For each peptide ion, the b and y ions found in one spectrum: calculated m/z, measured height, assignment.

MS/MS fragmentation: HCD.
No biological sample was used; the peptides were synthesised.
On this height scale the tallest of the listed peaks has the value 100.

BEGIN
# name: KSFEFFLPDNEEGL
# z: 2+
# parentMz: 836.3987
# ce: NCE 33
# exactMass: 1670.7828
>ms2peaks
132.102 , 36 (y1)
189.123 , 42 (y2)
216.134 , 5 (b2)
318.166 , 9 (y3)
363.203 , 10 (b3)
492.245 , 20 (b4)
561.251 , 4 (y5)
639.314 , 27 (b5)
677.819 , 11 (b11++)
773.331 , 79 (y7)
786.382 , 37 (b6)
886.415 , 13 (y8)
899.466 , 100 (b7)
996.519 , 2 (b8)
1111.546 , 8 (b9)
1225.589 , 5 (b10)
1354.631 , 4 (b11)
END

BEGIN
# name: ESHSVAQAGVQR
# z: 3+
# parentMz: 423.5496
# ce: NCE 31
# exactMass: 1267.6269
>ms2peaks
175.119 , 34 (y1)
303.178 , 38 (y2)
306.143 , 5 (b6++)
354.141 , 7 (b3)
370.172 , 4 (b7++)
402.246 , 16 (y3)
441.173 , 9 (b4)
459.267 , 100 (y4)
526.783 , 6 (y10++)
530.305 , 83 (y5)
540.241 , 14 (b5)
611.278 , 28 (b6)
658.363 , 6 (y6)
739.337 , 13 (b7)
END

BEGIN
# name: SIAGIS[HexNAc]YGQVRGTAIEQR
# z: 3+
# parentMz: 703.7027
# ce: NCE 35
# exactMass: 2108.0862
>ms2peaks
175.119 , 40 (y1)
201.123 , 62 (b2)
272.160 , 7 (b3)
303.178 , 100 (y2)
329.182 , 49 (b4)
432.220 , 5 (y3)
607.834 , 9 (y11++)
689.365 , 18 (y12++)
774.410 , 26 (y7)
834.421 , 28 (y13++)
919.474 , 36 (y15++)
954.992 , 44 (y16++)
END

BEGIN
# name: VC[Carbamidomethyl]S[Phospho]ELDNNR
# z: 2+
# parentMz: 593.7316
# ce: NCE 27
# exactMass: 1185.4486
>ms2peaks
175.119 , 14 (y1)
260.106 , 80 (b2)
289.162 , 13 (y2)
316.162 , 7 (y5++)
403.205 , 36 (y3)
427.105 , 6 (b3)
518.232 , 94 (y4)
544.197 , 100 (y8++)
631.316 , 78 (y5)
760.358 , 47 (y6)
927.357 , 98 (y7)
1087.387 , 13 (y8)
END

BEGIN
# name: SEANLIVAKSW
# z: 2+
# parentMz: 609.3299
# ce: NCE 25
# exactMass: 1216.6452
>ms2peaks
205.097 , 16 (y1)
217.082 , 49 (b2)
288.119 , 20 (b3)
292.129 , 31 (y2)
402.162 , 27 (b4)
408.753 , 1 (y7++)
420.224 , 33 (y3)
491.261 , 53 (y4)
501.293 , 4 (y9++)
507.285 , 2 (b10++)
515.246 , 54 (b5)
590.330 , 100 (y5)
628.330 , 19 (b6)
703.414 , 92 (y6)
727.398 , 8 (b7)
798.436 , 6 (b8)
816.498 , 18 (y7)
926.531 , 3 (b9)
930.541 , 15 (y8)
1001.578 , 21 (y9)
1013.563 , 11 (b10)
END

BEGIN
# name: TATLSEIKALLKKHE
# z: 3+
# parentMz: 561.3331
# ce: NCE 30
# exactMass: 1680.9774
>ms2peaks
148.060 , 13 (y1)
173.092 , 36 (b2)
274.140 , 8 (b3)
285.119 , 20 (y2)
413.214 , 6 (y3)
419.761 , 3 (y7++)
483.808 , 3 (y8++)
540.350 , 6 (y9++)
541.309 , 6 (y4)
604.872 , 5 (y10++)
648.388 , 51 (y11++)
654.393 , 5 (y5)
704.930 , 30 (y12++)
755.454 , 100 (y13++)
767.477 , 4 (y6)
767.969 , 1 (b14++)
790.972 , 15 (y14++)
838.515 , 6 (y7)
966.609 , 4 (y8)
1079.693 , 1 (y9)
END

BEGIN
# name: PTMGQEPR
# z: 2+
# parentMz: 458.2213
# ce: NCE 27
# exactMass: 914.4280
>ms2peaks
175.119 , 3 (y1)
199.108 , 36 (b2)
272.172 , 17 (y2)
330.148 , 3 (b3)
359.171 , 2 (y6++)
387.170 , 1 (b4)
401.214 , 7 (y3)
409.695 , 3 (y7++)
515.228 , 2 (b5)
529.273 , 6 (y4)
586.294 , 54 (y5)
644.271 , 4 (b6)
717.335 , 100 (y6)
818.383 , 69 (y7)
END

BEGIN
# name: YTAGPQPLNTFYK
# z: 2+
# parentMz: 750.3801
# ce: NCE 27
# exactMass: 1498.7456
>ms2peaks
147.113 , 8 (y1)
265.118 , 21 (b2)
310.176 , 12 (y2)
336.155 , 3 (b3)
393.177 , 11 (b4)
457.245 , 6 (y3)
490.230 , 1 (b5)
554.295 , 49 (y9++)
558.292 , 8 (y4)
582.806 , 24 (y10++)
618.325 , 32 (y11++)
668.848 , 10 (y12++)
672.335 , 9 (y5)
785.419 , 3 (y6)
828.425 , 2 (b8)
882.472 , 100 (y7)
1010.531 , 5 (y8)
1107.583 , 33 (y9)
1164.605 , 32 (y10)
1190.584 , 1 (b11)
1235.642 , 25 (y11)
1336.690 , 3 (y12)
END

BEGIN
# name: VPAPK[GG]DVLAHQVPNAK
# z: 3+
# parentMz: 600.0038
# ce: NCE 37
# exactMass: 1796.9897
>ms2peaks
147.113 , 28 (y1)
197.128 , 29 (b2)
218.150 , 16 (y2)
268.166 , 10 (b3)
332.193 , 11 (y3)
397.219 , 18 (y7++)
411.229 , 13 (b7++)
429.246 , 100 (y4)
432.738 , 4 (y8++)
528.314 , 18 (y5)
635.849 , 11 (b11++)
656.373 , 15 (y6)
717.397 , 5 (y12++)
722.383 , 14 (b6)
765.923 , 41 (y13++)
793.432 , 17 (y7)
801.442 , 8 (y14++)
821.452 , 3 (b7)
864.469 , 13 (y8)
977.553 , 7 (y9)
1005.573 , 7 (b9)
1191.648 , 9 (y11)
END